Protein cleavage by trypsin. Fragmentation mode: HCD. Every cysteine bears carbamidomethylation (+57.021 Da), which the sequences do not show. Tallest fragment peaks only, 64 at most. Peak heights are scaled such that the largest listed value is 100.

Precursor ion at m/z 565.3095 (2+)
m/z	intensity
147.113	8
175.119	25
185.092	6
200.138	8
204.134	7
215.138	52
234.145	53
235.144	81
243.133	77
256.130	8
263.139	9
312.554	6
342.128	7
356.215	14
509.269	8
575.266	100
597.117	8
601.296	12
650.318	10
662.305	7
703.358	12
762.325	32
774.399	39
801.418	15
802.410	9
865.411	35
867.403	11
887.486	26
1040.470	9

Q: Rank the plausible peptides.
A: LEIAKPEDSK
P(correct): 99%

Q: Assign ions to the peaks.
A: y1 147.11 | internal AK 200.14 | a2 215.14 | y2 234.15 | b2 243.13 | internal PED 342.13 | b3 356.22 | y5 575.27 | y6 703.36 | y7 774.40 | y8 887.49

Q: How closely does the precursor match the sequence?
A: Against the calculated m/z of 565.3086, the error is +1.6 ppm.

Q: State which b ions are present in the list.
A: b2 and b3.

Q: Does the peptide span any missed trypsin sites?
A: None were missed.